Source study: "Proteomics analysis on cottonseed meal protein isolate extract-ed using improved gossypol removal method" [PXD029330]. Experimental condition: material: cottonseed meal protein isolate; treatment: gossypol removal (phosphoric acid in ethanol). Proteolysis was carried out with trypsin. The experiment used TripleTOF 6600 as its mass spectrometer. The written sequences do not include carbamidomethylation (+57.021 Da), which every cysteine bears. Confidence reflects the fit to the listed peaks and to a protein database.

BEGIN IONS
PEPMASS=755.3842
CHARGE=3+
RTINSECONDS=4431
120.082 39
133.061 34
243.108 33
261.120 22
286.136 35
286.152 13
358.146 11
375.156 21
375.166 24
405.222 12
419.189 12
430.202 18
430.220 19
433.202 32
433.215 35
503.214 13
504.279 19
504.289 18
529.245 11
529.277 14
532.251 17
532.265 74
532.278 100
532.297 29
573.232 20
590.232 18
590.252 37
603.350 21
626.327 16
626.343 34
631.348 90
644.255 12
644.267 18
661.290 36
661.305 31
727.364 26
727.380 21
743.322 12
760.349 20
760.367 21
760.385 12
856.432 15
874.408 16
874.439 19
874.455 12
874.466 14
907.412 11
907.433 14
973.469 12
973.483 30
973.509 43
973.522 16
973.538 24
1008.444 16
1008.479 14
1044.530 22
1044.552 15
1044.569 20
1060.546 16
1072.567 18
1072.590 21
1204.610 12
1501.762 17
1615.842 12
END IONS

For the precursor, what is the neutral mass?
With 1.00728 as the proton mass, (m/z − 1.00728) × 3 = 2263.131 Da.

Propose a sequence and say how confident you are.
{"GDIFVVPANFPVTFVASQNQN": "very strong, 99%"}

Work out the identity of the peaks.
| m/z | ion |
|---|---|
| 532.278 | b5 |
| 631.348 | b6 |
| 120.082 | imm F |
| 590.252 | y5 |
| 661.290 | y6 |
| 286.136 | b3 |
| 133.061 | y1 |
| 243.108 | y2-H2O |
| 433.202 | b4 |
| 375.166 | y3 |
| 261.120 | y2 |
| 760.367 | y7 |
| 603.350 | a6 |
| 573.232 | y5-NH3 |
| 504.279 | a5 |
| 644.267 | y6-NH3 |
| 1060.546 | b10 |
| 626.327 | internal PANFPV |
| 907.433 | y8 |
| 1008.479 | y9 |
| 503.214 | y4 |
| 1204.610 | y11 |
| 743.322 | y7-NH3 |

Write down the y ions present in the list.
y1, y2, y3, y4, y5, y6, y7, y8, y9 and y11.

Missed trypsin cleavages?
The peptide contains none.

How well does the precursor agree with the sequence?
+1.5 ppm, based on a calculated m/z of 755.3831.